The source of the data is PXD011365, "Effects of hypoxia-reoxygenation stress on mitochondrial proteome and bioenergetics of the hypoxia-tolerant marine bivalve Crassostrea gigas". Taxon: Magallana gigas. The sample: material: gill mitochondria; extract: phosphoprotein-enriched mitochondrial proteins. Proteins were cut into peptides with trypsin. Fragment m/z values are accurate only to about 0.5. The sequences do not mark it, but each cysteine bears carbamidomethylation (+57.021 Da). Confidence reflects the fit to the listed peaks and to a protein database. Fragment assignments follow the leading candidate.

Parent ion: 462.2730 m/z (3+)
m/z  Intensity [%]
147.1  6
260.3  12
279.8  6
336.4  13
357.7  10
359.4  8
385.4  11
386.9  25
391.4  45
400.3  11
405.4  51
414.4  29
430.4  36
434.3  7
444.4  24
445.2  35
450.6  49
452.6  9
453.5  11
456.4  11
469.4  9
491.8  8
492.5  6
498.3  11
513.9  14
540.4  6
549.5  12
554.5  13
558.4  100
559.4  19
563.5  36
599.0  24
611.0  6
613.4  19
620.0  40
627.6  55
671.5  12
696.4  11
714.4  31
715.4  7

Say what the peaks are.
558.4 (y5) | 405.4 (b8-H2O^2) | 620.0 (b12^2) | 430.4 (y4) | 563.5 (b11^2) | 714.4 (b7) | 414.4 (b8^2) | 386.9 (y7^2) | 599.0 (y11-H2O^2) | 444.4 (y8^2) | 559.4 (y5+i) | 613.4 (b6) | 513.9 (b10^2) | 336.4 (y6^2) | 554.5 (b11-H2O^2) | 260.3 (y2) | 549.5 (y10-H2O^2) | 671.5 (y6) | 696.4 (b7-H2O) | 498.3 (b5) | 385.4 (b4) | 456.4 (prec-H2O^3) | 357.7 (b7^2) | 469.4 (b9-H2O^2) | 491.8 (y9-H2O^2) | 359.4 (y3) | 715.4 (b7+i) | 279.8 (y5^2) | 147.1 (y1) | 611.0 (b12-H2O^2) | 540.4 (y5-H2O)

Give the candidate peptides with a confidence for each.
IGVDLDTLQAVLK
Confidence in the match: almost certain
Other possibilities: none

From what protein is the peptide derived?
Protein AAR2 homolog (CGI_10014040, K1Q669), residues 623 to 635 (not unique: other genes encoding it, 3).

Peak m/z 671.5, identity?
What appears at m/z 671.5 is y6, namely the last 6 residues (LQAVLK), charge 1+.